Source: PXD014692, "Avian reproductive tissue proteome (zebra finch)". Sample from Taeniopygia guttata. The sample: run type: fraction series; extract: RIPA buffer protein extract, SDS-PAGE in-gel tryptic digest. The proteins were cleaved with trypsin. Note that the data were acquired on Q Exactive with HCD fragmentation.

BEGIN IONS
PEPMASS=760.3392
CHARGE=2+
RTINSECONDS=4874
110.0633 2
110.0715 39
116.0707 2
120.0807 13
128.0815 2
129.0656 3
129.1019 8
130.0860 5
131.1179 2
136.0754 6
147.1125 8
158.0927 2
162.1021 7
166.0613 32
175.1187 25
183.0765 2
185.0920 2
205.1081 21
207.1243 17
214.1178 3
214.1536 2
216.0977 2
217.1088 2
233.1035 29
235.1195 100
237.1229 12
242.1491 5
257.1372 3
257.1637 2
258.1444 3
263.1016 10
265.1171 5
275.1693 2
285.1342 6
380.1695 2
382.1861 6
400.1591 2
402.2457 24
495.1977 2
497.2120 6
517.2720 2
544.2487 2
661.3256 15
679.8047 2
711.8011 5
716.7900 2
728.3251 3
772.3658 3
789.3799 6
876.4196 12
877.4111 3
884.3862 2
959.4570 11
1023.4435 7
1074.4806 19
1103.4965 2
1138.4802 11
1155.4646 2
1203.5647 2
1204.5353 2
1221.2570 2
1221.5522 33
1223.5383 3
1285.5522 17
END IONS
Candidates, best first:
#1 PHFDM[Oxidation]SQGSDQVR - almost certain
Formula: C62H94N20O23S | Mass error: +7.7 ppm | Matched intensity: 68% | Protein's organism: Taeniopygia guttata | Peptide ends: one end was not made by the enzyme | Order not shown by the fragments: G8-S9, Q11-V12
Fragment matches: H immonium at 110.0715 | F immonium at 120.0807 | y1-NH3+ at 158.0927 | y1+ at 175.1187 | a2+ at 207.1243 | internal SQ at 216.0977 | b2-H2O+ at 217.1088 | b2+ at 235.1195 | internal HF-CO at 257.1372 | y2-NH3+ at 257.1637 | internal FD at 263.1016 | internal HF at 285.1342 | b3+ at 382.1861 | internal HFD at 400.1591 | y3+ at 402.2457 | b4+ at 497.2120 | y4+ at 517.2720 | y6+ at 661.3256 | y12-CH4SO++ at 679.8047 | y12++ at 711.8011 | y7-NH3+ at 772.3658 | y7+ at 789.3799 | y8+ at 876.4196 | y9-CH4SO+ at 959.4570 | y9+ at 1023.4435 | y10-CH4SO+ at 1074.4806 | y10+ at 1138.4802 | y11-CH4SO+ at 1221.5522 | y11+ at 1285.5522